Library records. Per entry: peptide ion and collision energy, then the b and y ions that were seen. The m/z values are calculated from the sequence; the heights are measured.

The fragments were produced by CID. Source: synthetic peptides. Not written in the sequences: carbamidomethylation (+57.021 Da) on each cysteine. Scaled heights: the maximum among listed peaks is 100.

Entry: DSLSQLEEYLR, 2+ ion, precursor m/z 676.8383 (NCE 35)
203.066 2 b2+
288.203 29 y2+
316.150 10 b3+
355.179 2 y5++
403.182 22 b4+
411.721 2 y6++
451.266 58 y3+
475.751 5 y7++
519.267 11 y8++
531.241 26 b5+
575.809 92 y9++
580.309 74 y4+
619.325 15 y10++
644.325 73 b6+
709.352 100 y5+
773.368 30 b7+
822.436 80 y6+
902.410 29 b8+
950.494 37 y7+
1037.526 98 y8+
1065.474 24 b9+
1150.610 6 y9+
1178.558 45 b10+
1237.642 1 y10+

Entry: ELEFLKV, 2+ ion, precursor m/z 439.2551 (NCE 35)
243.134 3 b2+
246.181 100 y2+
318.192 2 y5++
359.265 26 y3+
372.177 8 b3+
380.716 4 b6++
506.334 23 y4+
632.329 4 b5+
635.376 10 y5+
760.424 13 b6+

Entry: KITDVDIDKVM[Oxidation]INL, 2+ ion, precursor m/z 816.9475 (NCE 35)
343.234 2 b3+
359.229 2 y3+
458.261 8 b4+
506.264 3 y4+
557.329 11 b5+
605.333 4 y5+
637.837 6 b11++
672.356 15 b6+
694.379 20 b12++
733.428 10 y6+
751.400 24 b13++
752.900 7 y13++
785.440 100 b7+
848.455 8 y7+
900.467 12 b8+
961.539 10 y8+
1028.562 5 b9+
1076.566 13 y9+
1127.631 8 b10+
1175.634 10 y10+
1274.666 5 b11+
1290.661 1 y11+
1387.750 2 b12+
1391.709 6 y12+
1504.793 2 y13+

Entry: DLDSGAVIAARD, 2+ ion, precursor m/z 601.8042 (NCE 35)
229.118 2 b2+
290.146 7 y2+
344.145 3 b3+
361.183 14 y3+
430.235 1 y9++
431.177 4 b4+
432.220 26 y4+
487.749 3 y10++
488.199 5 b5+
535.285 100 b11++
544.291 6 y11++
545.304 38 y5+
559.236 11 b6+
644.373 14 y6+
658.304 21 b7+
715.410 5 y7+
771.388 21 b8+
772.431 13 y8+
842.425 13 b9+
859.463 7 y9+
913.463 8 b10+
974.490 7 y10+

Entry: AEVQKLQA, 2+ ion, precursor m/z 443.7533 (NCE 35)
201.087 51 b2+
218.114 7 y2+
300.155 20 b3+
331.198 6 y3+
335.200 4 b6++
343.713 62 y6++
399.229 100 b7++
408.235 8 y7++
428.214 13 b4+
459.293 18 y4+
556.309 5 b5+
587.351 43 y5+
669.393 22 b6+
686.420 68 y6+
797.452 4 b7+

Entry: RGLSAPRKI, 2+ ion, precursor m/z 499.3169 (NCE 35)
260.197 3 y2+
327.214 18 b3+
336.214 14 y6++
369.722 28 b7++
414.246 1 b4+
421.266 2 y8++
433.770 100 b8++
485.283 10 b5+
513.351 2 y4+
582.336 1 b6+
584.388 3 y5+
671.420 11 y6+
738.437 2 b7+
784.504 2 y7+
841.525 7 y8+

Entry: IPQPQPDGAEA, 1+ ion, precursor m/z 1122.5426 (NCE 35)
339.203 2 b3+
559.236 43 y6+
564.314 19 b5+
661.367 2 b6+
776.394 36 b7+
784.347 100 y8+
833.415 5 b8+
904.452 28 b9+
912.406 13 y9+
1009.458 25 y10+
1033.495 33 b10+

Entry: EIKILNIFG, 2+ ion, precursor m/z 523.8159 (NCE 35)
223.108 96 y2+
243.134 4 b2+
336.192 25 y3+
371.229 4 b3+
402.753 2 y7++
412.766 21 b7++
450.235 46 y4+
484.313 4 b4+
486.300 100 b8++
563.319 8 y5+
597.397 29 b5+
676.403 17 y6+
711.440 12 b6+
804.498 19 y7+
824.524 87 b7+